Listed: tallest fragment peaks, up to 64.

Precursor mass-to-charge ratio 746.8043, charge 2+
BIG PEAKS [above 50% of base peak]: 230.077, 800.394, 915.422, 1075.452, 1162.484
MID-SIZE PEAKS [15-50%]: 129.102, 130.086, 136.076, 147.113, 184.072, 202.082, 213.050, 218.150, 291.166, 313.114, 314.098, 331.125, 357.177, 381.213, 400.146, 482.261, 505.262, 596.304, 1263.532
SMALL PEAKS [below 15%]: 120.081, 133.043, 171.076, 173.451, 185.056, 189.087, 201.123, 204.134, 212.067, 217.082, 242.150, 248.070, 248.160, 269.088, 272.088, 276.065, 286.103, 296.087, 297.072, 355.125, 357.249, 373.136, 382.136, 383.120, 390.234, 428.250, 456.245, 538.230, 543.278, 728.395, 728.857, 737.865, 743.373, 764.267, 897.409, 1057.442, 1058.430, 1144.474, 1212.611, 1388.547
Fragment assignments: Imm-F at 120.081, y1-18 at 129.102, y1-17 at 130.086, Imm-C(cam) at 133.043, Imm-Y at 136.076, y1 at 147.113, internal-TS-18 at 171.076, internal-TS at 189.087, y2-17 at 201.123, a2 at 202.082, b2-18 at 212.067, b2-17 at 213.050, internal-DT at 217.082, y2 at 218.150, b2 at 230.077, internal-SC[Carbamidomethyl] at 248.070, internal-C[Carbamidomethyl]D at 276.065, b3-18 at 313.114, b3-17 at 314.098, b3 at 331.125, y3 at 381.213, b4-18 at 400.146, y4 at 482.261, y9^2 at 538.230, y5 at 596.304, y6 at 743.373, y7 at 800.394, y8-18 at 897.409, y8 at 915.422, y9-18 at 1057.442, y9-17 at 1058.430, y9 at 1075.452, y10-18 at 1144.474, y10 at 1162.484, y11 at 1263.532
Possible sequences: {"NDTSC[Carbamidomethyl]DGFNTYAK": "very high, 99%"}
Mods: carbamidomethylation on C5; Calculated monoisotopic mass: 1491.5936 Da; Intensity explained: 76%

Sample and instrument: The study's record names Sulfurospirillum multivorans and Sulfurospirillum cavolei NBRC 109482. Recorded for this sample: material: cells; extract: crude extract, short SDS gel cleanup. Digestion was done with trypsin. Instrument and fragmentation method: Orbitrap Fusion, HCD.